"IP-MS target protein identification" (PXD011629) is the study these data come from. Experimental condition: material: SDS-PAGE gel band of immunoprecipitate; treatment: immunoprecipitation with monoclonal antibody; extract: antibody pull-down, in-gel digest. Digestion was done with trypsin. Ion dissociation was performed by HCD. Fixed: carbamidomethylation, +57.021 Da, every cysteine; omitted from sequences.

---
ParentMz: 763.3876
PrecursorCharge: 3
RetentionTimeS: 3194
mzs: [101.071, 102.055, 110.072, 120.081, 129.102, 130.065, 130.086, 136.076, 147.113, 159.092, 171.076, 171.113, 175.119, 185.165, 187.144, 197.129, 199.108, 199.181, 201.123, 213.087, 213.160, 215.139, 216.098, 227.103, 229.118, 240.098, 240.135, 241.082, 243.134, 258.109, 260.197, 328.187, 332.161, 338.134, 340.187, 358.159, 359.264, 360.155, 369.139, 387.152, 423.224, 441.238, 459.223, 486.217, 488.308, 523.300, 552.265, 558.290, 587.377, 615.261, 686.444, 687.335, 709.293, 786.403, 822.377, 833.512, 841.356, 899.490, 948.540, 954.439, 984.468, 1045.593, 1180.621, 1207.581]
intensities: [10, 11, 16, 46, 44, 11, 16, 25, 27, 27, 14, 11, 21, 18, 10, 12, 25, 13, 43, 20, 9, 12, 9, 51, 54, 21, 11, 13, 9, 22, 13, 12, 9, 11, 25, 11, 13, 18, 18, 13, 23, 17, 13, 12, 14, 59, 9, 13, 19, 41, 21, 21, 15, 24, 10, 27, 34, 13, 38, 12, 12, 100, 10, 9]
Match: VEEQEPELTSTPN(+0.98)FVVEVIK (99%)
Intensity explained: 76% | Bond coverage: 15 of 19 | Source protein: Complement component 1 Q subcomponent-binding protein, mitochondrial (C1QBP, Q07021) | Location: 155-174 | Taxon: Homo sapiens | Order taken from the database: V1-E2, P6-E7, T9-T11
Fragment ions: y1 (147.113) | y2 (260.197) | y3 (359.264) | y4 (488.308) | y5 (587.377) | y6 (686.444) | y7 (833.512) | y8 (948.540) | y9 (1045.593) | y9 2+ (523.300) | b2 (229.118) | b3 (358.159) | b4 (486.217) | b5 (615.261) | b7 (841.356) | b8 (954.439) | y1-H2O (129.102) | y1-NH3 (130.086) | a2 (201.123) | internal-TP-CO (171.113) | internal-VI-CO (185.165) | internal-LT-CO (187.144) | internal-LT-H2O (197.129) | internal-TP (199.108) | internal-PN(+0.98) (213.087) | internal-VI (213.160) | internal-LT (215.139) | internal-EP (227.103) | internal-EQ-H2O (240.098) | internal-EL (243.134) | internal-EQ (258.109) | internal-VVE (328.187) | internal-PEL (340.187) | internal-PN(+0.98)F (360.155) | internal-EEQ-H2O (369.139) | internal-EEQ (387.152) | internal-PN(+0.98)FV (459.223) | internal-PN(+0.98)FVV (558.290) | internal-PN(+0.98)FVVE (687.335) | imm(Q) (101.071) | imm(E) (102.055) | imm(F) (120.081)